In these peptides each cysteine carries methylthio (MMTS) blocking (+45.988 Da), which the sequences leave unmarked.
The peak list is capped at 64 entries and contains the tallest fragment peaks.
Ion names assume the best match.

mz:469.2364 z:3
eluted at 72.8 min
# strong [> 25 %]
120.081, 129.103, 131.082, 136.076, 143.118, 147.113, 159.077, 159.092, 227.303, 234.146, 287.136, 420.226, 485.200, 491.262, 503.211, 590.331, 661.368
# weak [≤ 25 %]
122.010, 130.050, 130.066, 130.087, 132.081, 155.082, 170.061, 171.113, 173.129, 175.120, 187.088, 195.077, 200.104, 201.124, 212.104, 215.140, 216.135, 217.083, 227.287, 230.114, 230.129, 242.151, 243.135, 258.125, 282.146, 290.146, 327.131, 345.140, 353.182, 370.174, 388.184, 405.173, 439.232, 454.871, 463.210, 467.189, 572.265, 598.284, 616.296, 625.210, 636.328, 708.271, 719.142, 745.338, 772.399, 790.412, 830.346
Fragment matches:
147.113 → y1 +K
234.146 → y2 +S
420.226 → y3 +W
491.262 → y4 +A
590.331 → y5 +V
661.368 → y6 +A
790.412 → y7 +E
159.077 → b2 +SA
287.136 → b3 +Q
388.184 → b4 +T
503.211 → b5 +D
616.296 → b6 +I
745.338 → b7 +E
129.103 → y1-H2O
130.087 → y1-NH3
216.135 → y2-H2O
772.399 → y7-H2O
370.174 → b4-H2O
485.200 → b5-H2O
598.284 → b6-H2O
131.082 → a2
143.118 → int AV-CO
171.113 → int AV
200.104 → int AQ
212.104 → int QT-H2O
215.140 → int IE-CO
217.083 → int TD
230.114 → int QT
230.129 → int AW-CO
242.151 → int AVA
243.135 → int IE
258.125 → int AW
327.131 → int QTD-H2O
345.140 → int QTD
159.092 → immonium W
Proposed peptides:
* SAQTDIEAVAWSK - 99%
Modifications: none; Formula: C61H96N16O22; Monoisotopic mass: 1404.6885 Da; Error: -0.8 ppm; Intensity explained: 73%; Bonds covered: 11 of 12; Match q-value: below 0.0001; Neutral mass: 1404.687 Da; Order not fixed by the main ion series: S1-A2

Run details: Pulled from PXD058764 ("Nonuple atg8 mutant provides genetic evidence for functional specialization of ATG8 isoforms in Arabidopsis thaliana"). organism=Arabidopsis thaliana. Sample details: strain: Col-0; material: seedlings, 7-day-old; extract: streptavidin pull-down of biotinylated proteins, on-bead trypsin digest. Proteins were subjected to digestion with trypsin. Which instrument and fragmentation? Orbitrap Exploris 480 and HCD.